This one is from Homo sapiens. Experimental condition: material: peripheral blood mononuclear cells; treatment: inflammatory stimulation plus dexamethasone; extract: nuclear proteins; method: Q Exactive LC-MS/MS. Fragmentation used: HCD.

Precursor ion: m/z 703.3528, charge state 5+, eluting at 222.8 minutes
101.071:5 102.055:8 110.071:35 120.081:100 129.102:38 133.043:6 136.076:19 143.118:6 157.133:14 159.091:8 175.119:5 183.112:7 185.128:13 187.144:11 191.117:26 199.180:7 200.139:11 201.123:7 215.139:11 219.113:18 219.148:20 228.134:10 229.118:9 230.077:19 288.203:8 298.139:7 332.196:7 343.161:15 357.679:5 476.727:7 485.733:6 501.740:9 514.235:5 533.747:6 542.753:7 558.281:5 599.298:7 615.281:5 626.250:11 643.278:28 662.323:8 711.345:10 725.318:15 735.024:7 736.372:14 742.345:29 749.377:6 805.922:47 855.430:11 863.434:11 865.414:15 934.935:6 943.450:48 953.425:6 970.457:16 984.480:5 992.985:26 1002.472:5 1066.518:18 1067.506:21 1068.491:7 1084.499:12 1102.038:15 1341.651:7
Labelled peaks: 101.071 a(1)+, 102.055 Imm-E, 110.071 Imm-H, 120.081 Imm-F, 133.043 Imm-C(cam), 136.076 Imm-Y, 157.133 int(LA-CO), 185.128 int(LA), 191.117 int(AF-CO), 200.139 int(NL-CO), 201.123 int(EV-CO), 219.113 int(AF), 228.134 int(NL), 229.118 int(EV), 230.077 int(DN), 332.196 int(LAF), 343.161 int(LDN), 476.727 b(8)-H2O++, 485.733 b(8)++, 501.740 y(8)++, 514.235 b(4)+, 533.747 b(9)-H2O++, 542.753 b(9)++, 558.281 y(9)++, 599.298 b(10)++, 615.281 a(5)+, 626.250 b(5)-NH3+, 643.278 b(5)+, 662.323 y(16)+++, 711.345 y(17)+++, 725.318 b(6)-NH3+, 735.024 y(18)+++, 736.372 y(6)+, 742.345 b(6)+, 749.377 y(12)++, 805.922 y(13)++, 855.430 b(7)+, 863.434 y(14)++, 865.414 y(7)+, 934.935 y(15)-NH3++, 943.450 y(15)++, 953.425 b(8)-NH3+, 970.457 b(8)+, 992.985 y(16)++, 1002.472 y(8)+, 1066.518 y(17)++, 1084.499 b(9)+, 1102.038 y(18)++, 1341.651 y(11)+
Best candidate: QNRDEVLDNLLAFVC[Carbamidomethyl]DIRPEIHENYRING (prob. 0.99)
Elemental formula: C151H238N46O49S
Calculated mass: 3511.7266 Da
Cleavages seen: 19 of 28
Taxon: Homo sapiens
Neutral mass: 3511.728 Da